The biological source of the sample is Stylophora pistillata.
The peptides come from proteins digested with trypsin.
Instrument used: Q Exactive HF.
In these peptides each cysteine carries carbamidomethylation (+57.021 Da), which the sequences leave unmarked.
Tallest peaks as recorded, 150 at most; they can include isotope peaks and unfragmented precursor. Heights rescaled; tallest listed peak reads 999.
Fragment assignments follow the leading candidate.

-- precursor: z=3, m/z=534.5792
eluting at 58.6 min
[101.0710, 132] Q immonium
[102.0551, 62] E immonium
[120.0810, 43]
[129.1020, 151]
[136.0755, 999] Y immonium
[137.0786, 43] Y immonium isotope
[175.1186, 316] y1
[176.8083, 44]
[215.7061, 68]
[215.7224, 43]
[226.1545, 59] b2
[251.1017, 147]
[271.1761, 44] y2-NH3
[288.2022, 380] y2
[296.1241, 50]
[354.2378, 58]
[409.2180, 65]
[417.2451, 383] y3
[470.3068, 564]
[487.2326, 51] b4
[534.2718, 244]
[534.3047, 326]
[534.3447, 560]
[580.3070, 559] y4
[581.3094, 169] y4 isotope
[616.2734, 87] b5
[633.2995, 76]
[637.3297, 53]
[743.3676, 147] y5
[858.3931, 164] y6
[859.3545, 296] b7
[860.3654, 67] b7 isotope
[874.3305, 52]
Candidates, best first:
- KPCTEQDYYEIR, probability 0.99
PTMs: only the fixed ones | Monoisotopic mass: 1600.7192 Da | Precursor error: -2.1 ppm | Explained intensity: 61% | Protein match: UPF0577 protein KIAA1324-like (AWC38_SpisGene5271, A0A2B4SJ47) | Protein positions: 316-327 | Neutral mass: 1600.716 Da